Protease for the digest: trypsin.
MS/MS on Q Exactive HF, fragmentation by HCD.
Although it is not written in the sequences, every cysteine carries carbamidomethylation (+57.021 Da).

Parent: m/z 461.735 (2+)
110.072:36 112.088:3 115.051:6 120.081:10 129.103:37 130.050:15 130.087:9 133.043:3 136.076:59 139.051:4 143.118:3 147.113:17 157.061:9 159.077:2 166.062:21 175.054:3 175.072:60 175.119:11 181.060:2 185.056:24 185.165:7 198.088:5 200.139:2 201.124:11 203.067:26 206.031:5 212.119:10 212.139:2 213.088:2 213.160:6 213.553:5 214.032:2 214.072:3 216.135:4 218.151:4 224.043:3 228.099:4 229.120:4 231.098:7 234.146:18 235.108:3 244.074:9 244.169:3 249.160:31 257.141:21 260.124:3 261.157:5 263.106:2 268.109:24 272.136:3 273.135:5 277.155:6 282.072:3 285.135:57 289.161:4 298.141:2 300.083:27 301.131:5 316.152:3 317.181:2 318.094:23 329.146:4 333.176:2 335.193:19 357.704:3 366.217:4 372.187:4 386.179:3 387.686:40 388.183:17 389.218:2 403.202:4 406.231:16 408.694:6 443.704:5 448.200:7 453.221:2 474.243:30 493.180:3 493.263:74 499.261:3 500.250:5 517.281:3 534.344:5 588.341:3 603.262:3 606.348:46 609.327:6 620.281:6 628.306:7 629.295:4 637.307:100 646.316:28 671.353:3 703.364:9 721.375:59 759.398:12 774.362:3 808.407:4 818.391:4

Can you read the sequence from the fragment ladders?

The precursor ion (m/z 461.735, charge 2+) has a neutral mass of 921.455 Da.

y ladder, starting at 19.018 for water plus a proton, read from the C-terminus:
y1 147.113: +128.095 = K
y2 261.157: +114.044 = N
y3 389.218: +128.061 = Q
y5 646.316: +257.098 = perhaps A + W, or C(+57.02) + P, or E + Q (order unknown)
y6 759.398: +113.082 = L/I
Mass difference, last y ion to MH+: 163.06 = Y

The steps fix YL{257.098}QNK, where a mass stands for residues that they leave open. Leu and Ile weigh the same, so both are written L.

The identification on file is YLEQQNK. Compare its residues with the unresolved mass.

Gap 257.098 -> EQ (257.101)
Its calculated mass is 921.456 Da, and the precursor gives 921.455.

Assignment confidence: 99%
What each peak is: 147.113 [y1+], 261.157 [y2+], 389.218 [y3+], 646.316 [y5+], 759.398 [y6+], 277.155 [b2+], 129.103 [y1-H2O+], 130.087 [y1-NH3+], 372.187 [y3-NH3+], 499.261 [y4-H2O+], 500.250 [y4-NH3+], 628.306 [y5-H2O+], 629.295 [y5-NH3+], 249.160 [a2+], 453.221 [precursor-NH3++], 136.076 [Y immonium]